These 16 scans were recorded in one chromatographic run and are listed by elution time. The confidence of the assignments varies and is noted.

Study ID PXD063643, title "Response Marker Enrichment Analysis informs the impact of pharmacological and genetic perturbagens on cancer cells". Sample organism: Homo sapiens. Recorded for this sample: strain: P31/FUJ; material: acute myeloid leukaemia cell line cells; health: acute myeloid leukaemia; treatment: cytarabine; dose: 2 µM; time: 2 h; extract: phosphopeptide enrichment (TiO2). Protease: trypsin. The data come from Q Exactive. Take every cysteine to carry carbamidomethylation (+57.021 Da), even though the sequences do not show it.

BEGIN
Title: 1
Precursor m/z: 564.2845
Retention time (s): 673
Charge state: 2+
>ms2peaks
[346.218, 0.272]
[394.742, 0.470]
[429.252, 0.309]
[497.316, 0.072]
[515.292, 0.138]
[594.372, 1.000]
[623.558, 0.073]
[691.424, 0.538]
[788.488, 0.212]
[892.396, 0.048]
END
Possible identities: {"TAS(ph)PPPPPKR": 0.95}
Elemental formula: C47H79N14O16P | Monoisotopic mass: 1126.5536 Da
Labelled peaks: 346.22 y6^2, 394.74 y7^2, 429.25 y8-H3PO4^2, 497.32 y4, 515.29 precursor-H3PO4^2, 594.37 y5, 691.42 y6, 788.49 y7

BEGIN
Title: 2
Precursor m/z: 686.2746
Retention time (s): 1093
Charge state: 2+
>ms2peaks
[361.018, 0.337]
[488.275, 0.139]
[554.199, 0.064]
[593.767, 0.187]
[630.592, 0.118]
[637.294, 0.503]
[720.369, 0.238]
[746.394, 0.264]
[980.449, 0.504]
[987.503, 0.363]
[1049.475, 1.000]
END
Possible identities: {"SHS(ph)METMVGGQK": 0.80, "S(ph)HSMETMVGGQK": 0.10}
Localization is not certain.
Labelled peaks, taking the likeliest candidate: 488.28 y5, 554.20 b5-H3PO4, 593.77 y11-H3PO4^2, 637.29 precursor-H3PO4^2, 720.37 y7, 980.45 y9, 1049.48 y10-H3PO4

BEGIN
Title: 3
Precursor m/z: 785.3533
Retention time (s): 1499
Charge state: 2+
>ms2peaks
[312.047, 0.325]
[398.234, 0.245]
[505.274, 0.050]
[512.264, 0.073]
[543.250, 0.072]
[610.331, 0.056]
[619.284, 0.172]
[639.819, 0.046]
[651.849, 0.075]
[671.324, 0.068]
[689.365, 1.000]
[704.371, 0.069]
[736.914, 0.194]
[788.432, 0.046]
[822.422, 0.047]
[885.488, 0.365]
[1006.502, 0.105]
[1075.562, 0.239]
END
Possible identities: {"SAQGSSS(ph)PVPSMVQK": 0.50, "SAQGS(ph)SSPVPSMVQK": 0.20, "SAQGSS(ph)SPVPSMVQK": 0.15}
Localization is not certain.
Labelled peaks, taking the likeliest candidate: 505.27 y4, 689.37 y6, 788.43 y7, 885.49 y8

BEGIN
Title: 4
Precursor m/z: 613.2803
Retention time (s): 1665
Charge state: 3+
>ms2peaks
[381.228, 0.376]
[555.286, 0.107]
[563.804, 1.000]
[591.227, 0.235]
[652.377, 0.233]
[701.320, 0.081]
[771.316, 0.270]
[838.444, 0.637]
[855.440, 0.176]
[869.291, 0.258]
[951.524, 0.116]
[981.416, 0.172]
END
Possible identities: {"TRS(ph)PS(ph)PTLGESLAPHK": 0.70, "T(ph)RSPS(ph)PTLGESLAPHK": 0.10, "T(ph)RS(ph)PSPTLGESLAPHK": 0.05}
Localization is not certain.
Labelled peaks, taking the likeliest candidate: 381.23 y3, 591.23 b5-H3PO4, 652.38 y6, 838.44 y8, 869.29 b7-H2O, 951.52 y9

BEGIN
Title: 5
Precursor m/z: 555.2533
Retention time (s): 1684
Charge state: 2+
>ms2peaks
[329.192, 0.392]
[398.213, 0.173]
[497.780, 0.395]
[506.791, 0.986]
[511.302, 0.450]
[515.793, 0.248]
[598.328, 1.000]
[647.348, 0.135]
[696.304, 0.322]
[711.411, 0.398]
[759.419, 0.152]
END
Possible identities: {"AGGDLSLS(ph)PGR": 0.98}
Elemental formula: C42H73N14O19P | Monoisotopic mass: 1108.4914 Da
Labelled peaks: 329.19 y3, 398.21 y4-H3PO4, 511.30 y5-H3PO4, 598.33 y6-H3PO4, 696.30 y6, 711.41 y7-H3PO4

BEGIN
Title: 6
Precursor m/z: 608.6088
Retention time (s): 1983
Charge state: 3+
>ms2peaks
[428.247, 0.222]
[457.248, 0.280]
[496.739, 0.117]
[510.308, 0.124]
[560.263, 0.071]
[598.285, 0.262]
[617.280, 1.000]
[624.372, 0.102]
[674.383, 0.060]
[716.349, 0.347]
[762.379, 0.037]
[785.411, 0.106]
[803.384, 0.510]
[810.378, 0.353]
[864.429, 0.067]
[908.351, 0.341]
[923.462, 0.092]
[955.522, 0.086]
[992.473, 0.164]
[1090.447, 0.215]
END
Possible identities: {"DSGRLS(ph)PDLSVCGQPR": 0.75, "DS(ph)GRLSPDLSVCGQPR": 0.15}
Localization is not certain.
Labelled peaks, taking the likeliest candidate: 457.25 y4, 598.29 b6-H3PO4, 617.28 y5, 716.35 y6, 803.38 y7, 810.38 b8-H3PO4, 908.35 b8, 923.46 b9-H3PO4, 1090.45 b10-H2O

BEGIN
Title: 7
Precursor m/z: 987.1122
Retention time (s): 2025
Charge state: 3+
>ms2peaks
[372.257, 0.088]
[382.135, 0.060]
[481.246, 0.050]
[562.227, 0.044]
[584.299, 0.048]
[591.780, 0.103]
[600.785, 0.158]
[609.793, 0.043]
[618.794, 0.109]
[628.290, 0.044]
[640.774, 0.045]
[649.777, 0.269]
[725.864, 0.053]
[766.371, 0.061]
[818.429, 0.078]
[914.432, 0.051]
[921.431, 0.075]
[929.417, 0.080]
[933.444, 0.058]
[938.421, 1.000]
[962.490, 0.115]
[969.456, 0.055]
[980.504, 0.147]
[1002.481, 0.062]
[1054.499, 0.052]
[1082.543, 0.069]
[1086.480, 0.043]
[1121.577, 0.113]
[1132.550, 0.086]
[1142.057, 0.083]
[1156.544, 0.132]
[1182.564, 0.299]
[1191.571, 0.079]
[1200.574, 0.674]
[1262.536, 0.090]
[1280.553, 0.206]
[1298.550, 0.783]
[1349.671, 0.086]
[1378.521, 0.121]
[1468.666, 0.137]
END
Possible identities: {"TLS(ph)PTPASATAPTSQGIPTS(ph)DEESTPKK": 0.55, "T(ph)LSPTPASATAPTSQGIPTS(ph)DEESTPKK": 0.05, "TLS(ph)PTPASATAPTSQGIPTSDEEST(ph)PKK": 0.05, "TLS(ph)PTPASATAPTSQGIPT(ph)SDEESTPKK": 0.05}
Localization is not certain.
Labelled peaks, taking the likeliest candidate: 372.26 y3, 382.14 b3, 562.23 b5-H2O, 584.30 PTSQGI internal, 600.79 y11-H3PO4^2, 640.77 y11-H2O^2, 649.78 y11^2, 818.43 y7, 933.44 y8, 980.50 b11-H3PO4, 1002.48 y9-H3PO4, 1200.57 y11-H3PO4, 1280.55 y11-H2O, 1298.55 y11, 1468.67 y13

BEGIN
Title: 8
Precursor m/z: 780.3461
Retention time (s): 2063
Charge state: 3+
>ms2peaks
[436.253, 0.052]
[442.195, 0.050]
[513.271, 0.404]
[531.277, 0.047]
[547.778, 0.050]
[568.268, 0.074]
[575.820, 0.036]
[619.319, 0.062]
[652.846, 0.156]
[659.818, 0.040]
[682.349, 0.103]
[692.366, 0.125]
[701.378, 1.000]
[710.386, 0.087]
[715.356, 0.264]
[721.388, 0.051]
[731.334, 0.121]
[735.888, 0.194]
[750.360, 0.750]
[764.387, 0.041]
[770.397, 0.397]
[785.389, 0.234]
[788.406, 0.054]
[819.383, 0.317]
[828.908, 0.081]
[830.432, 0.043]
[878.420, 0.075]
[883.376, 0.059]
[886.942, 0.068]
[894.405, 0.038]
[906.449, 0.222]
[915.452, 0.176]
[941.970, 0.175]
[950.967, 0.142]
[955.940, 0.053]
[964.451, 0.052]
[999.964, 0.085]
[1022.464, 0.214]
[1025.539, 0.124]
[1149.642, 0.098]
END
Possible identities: {"ELAGNT(ph)SSPPLS(ph)PGRPSPMQR": 0.45, "ELAGNTSS(ph)PPLS(ph)PGRPSPMQR": 0.35, "ELAGNTS(ph)SPPLS(ph)PGRPSPMQR": 0.10}
Localization is not certain.
Labelled peaks, taking the likeliest candidate: 513.27 y9^2, 531.28 y4, 547.78 y10-H3PO4^2, 568.27 b6-H3PO4, 652.85 y12-H3PO4^2, 701.38 y13-H3PO4^2, 715.36 y6, 750.36 y13^2, 788.41 y15-H3PO4^2, 964.45 y18-H3PO4^2, 999.96 y19-H3PO4^2, 1025.54 y9

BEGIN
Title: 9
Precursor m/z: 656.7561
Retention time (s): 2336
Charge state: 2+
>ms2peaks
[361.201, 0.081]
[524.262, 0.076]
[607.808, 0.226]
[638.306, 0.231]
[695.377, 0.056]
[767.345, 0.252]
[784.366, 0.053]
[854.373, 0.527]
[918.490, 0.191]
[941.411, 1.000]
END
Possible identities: {"GS(ph)FSSENYWR": 0.98}
Elemental formula: C55H74N15O21P | Monoisotopic mass: 1311.4921 Da
Labelled peaks: 361.20 y2, 524.26 y3, 638.31 y4, 767.35 y5, 854.37 y6, 941.41 y7

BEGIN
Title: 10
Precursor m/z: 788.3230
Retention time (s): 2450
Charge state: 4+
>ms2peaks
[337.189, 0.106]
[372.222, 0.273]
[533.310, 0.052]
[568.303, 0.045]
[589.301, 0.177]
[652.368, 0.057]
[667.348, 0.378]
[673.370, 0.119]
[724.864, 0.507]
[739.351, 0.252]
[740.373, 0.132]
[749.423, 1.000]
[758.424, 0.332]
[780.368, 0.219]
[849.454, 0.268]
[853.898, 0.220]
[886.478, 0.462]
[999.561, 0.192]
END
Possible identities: {"KSGVSS(ph)DNEDDDDEEDGNYLHPSLFASK": 0.40, "KSGVS(ph)SDNEDDDDEEDGNYLHPSLFASK": 0.40, "KS(ph)GVSSDNEDDDDEEDGNYLHPSLFASK": 0.05}
Localization is not certain.
Labelled peaks, taking the likeliest candidate: 372.22 b4, 652.37 y6, 667.35 y12^2, 724.86 y13^2, 749.42 y7, 780.37 y14-H2O^2, 853.90 y15^2, 886.48 y8, 999.56 y9

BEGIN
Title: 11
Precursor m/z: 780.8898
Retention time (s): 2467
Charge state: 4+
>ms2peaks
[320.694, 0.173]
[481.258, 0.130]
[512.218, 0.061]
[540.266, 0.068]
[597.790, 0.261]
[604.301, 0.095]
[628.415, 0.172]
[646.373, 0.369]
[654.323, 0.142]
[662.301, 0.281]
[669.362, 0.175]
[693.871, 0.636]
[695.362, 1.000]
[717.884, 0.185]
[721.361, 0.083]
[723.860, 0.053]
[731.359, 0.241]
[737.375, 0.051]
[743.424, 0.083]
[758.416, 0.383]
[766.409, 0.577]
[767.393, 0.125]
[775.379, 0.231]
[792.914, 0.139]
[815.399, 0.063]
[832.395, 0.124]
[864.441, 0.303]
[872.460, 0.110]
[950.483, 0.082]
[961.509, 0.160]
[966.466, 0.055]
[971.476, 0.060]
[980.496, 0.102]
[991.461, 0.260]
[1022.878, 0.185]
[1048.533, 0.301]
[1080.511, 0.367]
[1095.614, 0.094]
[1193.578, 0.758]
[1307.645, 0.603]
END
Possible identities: {"VKEVHDELEDLPSPPPPLS(ph)PPPTTSPHK": 0.90}
Elemental formula: C137H215N34O47P | Monoisotopic mass: 3119.5216 Da
Labelled peaks: 481.26 y9^2, 540.27 b9^2, 597.79 b10^2, 654.32 b11^2, 669.36 y13-H3PO4^2, 717.88 y14-H3PO4^2, 737.38 b13-H2O^2, 766.41 y15-H3PO4^2, 767.39 y7, 815.40 y15^2, 864.44 y8, 950.48 b8, 961.51 y9, 1080.51 b19^2, 1307.65 b11

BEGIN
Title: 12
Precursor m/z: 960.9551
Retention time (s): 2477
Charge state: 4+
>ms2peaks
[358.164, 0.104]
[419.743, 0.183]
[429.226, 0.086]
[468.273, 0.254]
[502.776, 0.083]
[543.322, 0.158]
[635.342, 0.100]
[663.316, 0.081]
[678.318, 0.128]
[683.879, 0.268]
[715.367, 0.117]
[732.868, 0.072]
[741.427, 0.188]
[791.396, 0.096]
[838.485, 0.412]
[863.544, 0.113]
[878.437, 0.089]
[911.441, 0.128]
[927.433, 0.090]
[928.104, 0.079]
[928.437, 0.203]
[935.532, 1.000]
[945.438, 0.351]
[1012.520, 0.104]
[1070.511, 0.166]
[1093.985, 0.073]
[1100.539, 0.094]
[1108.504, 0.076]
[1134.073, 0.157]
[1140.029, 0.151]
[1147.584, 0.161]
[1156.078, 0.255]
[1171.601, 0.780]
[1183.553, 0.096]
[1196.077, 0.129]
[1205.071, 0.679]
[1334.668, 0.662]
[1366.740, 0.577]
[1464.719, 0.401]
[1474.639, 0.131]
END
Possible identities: {"LEDVSKPPAYAYPATPSSHPTS(ph)PPPAS(ph)PPPTPGITR": 0.40, "LEDVSKPPAYAYPATPS(ph)SHPTSPPPAS(ph)PPPTPGITR": 0.20, "LEDVSKPPAYAYPATPSS(ph)HPTSPPPAS(ph)PPPTPGITR": 0.20, "LEDVSKPPAYAYPAT(ph)PSSHPTSPPPAS(ph)PPPTPGITR": 0.10}
Localization is not certain.
Labelled peaks, taking the likeliest candidate: 358.16 b3, 419.74 y8^2, 468.27 y9^2, 502.78 y10-H3PO4^2, 543.32 y5, 663.32 PPAYAY internal, 683.88 y14-H3PO4^2, 732.87 y14^2, 741.43 y7, 838.49 y8, 935.53 y9, 1070.51 y21-H3PO4^2, 1171.60 b11, 1205.07 y24-H3PO4^2, 1334.67 b12, 1366.74 y14-H3PO4, 1464.72 y14

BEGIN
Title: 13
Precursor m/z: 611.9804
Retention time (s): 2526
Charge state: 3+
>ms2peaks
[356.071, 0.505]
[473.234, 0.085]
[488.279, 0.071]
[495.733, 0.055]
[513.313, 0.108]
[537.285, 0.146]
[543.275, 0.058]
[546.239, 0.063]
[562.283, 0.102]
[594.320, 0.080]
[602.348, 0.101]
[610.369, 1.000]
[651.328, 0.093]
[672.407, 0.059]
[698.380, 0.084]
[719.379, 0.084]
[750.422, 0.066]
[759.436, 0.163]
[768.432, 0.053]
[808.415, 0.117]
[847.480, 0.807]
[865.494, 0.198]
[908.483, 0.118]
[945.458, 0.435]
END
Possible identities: {"AFGSGIDIKPGT(ph)PPIAGR": 0.90}
Elemental formula: C79H129N22O26P | Monoisotopic mass: 1832.9186 Da
Labelled peaks: 473.23 y9^2, 513.31 y5, 537.29 y10^2, 602.35 y12-H3PO4^2, 610.37 y6, 651.33 y12^2, 750.42 y8-H3PO4, 759.44 y16-H3PO4^2, 808.42 y16^2, 847.48 y9-H3PO4, 945.46 y9

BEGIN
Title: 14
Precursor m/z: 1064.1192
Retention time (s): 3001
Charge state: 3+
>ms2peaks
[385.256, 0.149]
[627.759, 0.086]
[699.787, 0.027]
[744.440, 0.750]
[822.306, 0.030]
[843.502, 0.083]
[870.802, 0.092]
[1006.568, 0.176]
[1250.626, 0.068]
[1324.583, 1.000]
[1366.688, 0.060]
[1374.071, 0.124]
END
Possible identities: {"TDEVPAGGSRS(ph)EAEDEDDEDYVPYVPLR": 0.30, "TDEVPAGGS(ph)RSEAEDEDDEDYVPYVPLR": 0.30}
Localization is not certain.
Labelled peaks, taking the likeliest candidate: 385.26 y3, 744.44 y6, 843.50 y7, 1006.57 y8, 1250.63 y10, 1324.58 y24-H3PO4^2

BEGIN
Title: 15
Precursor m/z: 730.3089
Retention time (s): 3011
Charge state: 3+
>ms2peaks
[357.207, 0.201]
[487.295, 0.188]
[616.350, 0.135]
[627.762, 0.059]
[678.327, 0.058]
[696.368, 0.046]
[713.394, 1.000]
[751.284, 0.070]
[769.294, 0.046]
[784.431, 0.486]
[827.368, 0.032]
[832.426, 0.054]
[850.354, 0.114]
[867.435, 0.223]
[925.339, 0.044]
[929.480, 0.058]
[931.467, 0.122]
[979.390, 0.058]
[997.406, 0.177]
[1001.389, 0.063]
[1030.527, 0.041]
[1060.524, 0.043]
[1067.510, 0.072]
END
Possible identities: {"AYS(ph)FCGTVEYM(ox)APEVVNR": 0.55, "AYSFCGT(ph)VEYM(ox)APEVVNR": 0.30}
Localization is not certain.
Labelled peaks, taking the likeliest candidate: 357.21 y6^2, 487.30 y4, 616.35 y5, 696.37 y6-NH3, 713.39 y6, 769.29 b7-H3PO4, 784.43 y7, 931.47 y8, 997.41 b9-H3PO4, 1030.53 y9-CH4SO

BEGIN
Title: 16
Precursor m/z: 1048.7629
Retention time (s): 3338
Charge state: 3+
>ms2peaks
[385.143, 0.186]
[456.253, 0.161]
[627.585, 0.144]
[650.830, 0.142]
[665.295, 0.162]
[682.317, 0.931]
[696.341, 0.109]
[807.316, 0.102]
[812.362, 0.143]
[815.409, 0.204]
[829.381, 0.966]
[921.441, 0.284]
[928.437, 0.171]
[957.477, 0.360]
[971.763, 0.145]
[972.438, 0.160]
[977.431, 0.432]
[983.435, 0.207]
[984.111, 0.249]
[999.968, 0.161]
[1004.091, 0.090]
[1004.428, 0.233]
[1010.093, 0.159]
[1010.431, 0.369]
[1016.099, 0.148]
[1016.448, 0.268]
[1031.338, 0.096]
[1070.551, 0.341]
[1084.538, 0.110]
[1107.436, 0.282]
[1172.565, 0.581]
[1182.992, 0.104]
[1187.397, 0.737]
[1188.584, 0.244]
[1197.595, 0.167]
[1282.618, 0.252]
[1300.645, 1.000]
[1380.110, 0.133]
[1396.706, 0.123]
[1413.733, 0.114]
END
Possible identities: {"DTYS(ph)DRSGSSS(ph)PDSEITELKFPSINHD": 0.10, "DTYSDRS(ph)GSSS(ph)PDSEITELKFPSINHD": 0.10, "DTYS(ph)DRSGS(ph)SSPDSEITELKFPSINHD": 0.05, "DT(ph)YSDRSGSSS(ph)PDSEITELKFPSINHD": 0.05}
Localization is not certain.
Labelled peaks, taking the likeliest candidate: 385.14 y3, 650.83 y11^2, 665.30 y6-NH3, 682.32 y6, 807.32 b7-H3PO4, 812.36 y7-NH3, 815.41 y14^2, 829.38 y7, 921.44 y16^2, 957.48 y8, 1016.10 precursor-H3PO4^3, 1031.34 b9-H2O, 1070.55 y9, 1182.99 b21-H3PO4^2, 1282.62 y11-H2O, 1300.65 y11, 1396.71 y12-NH3, 1413.73 y12